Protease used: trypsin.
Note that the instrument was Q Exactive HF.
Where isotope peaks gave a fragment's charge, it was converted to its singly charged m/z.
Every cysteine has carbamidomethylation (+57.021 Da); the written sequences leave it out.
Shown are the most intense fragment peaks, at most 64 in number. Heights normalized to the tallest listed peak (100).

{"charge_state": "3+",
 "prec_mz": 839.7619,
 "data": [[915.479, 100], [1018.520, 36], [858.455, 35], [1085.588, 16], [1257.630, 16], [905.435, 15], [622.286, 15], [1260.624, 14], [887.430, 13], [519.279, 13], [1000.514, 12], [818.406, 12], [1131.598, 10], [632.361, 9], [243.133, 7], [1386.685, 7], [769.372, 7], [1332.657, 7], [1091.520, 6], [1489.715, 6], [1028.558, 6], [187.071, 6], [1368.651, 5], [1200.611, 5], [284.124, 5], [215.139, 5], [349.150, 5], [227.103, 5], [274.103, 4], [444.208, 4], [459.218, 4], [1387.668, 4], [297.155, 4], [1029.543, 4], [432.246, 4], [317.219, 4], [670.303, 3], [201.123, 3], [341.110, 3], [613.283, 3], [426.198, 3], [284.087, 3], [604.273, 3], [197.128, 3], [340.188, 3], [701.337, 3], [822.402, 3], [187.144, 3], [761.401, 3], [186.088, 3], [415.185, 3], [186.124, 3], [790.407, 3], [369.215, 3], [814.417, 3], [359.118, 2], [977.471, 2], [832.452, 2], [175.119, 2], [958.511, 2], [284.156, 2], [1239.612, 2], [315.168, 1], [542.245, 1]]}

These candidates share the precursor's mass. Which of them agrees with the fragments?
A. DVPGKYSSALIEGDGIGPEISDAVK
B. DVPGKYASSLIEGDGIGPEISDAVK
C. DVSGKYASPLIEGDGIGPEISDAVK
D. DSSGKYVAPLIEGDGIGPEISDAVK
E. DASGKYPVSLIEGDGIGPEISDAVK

E

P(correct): 0.99
Assigned peaks:
915.479: y9
1018.520: b10
858.455: y8
1085.588: y11
1257.630: y13
905.435: b9
622.286: b6
887.430: b9-H2O
519.279: y5
1000.514: b10-H2O
818.406: b8
1131.598: b11
632.361: y6
243.133: int(IE)
1386.685: y14
1489.715: b15
1028.558: y10
187.071: b2
1368.651: y14-H2O
1200.611: y12
284.124: int(GPE)
215.139: int(IE-CO)
227.103: int(PE)
274.103: b3
459.218: b5
432.246: y4
317.219: y3
201.123: int(SL)
613.283: int(PEISDA)
604.273: b6-H2O
197.128: int(PV)
340.188: int(PEI)
761.401: y7
415.185: int(IEGD)
186.124: int(GK)
790.407: a8
359.118: int(EGDG)
1239.612: y13-H2O
542.245: int(PEISD)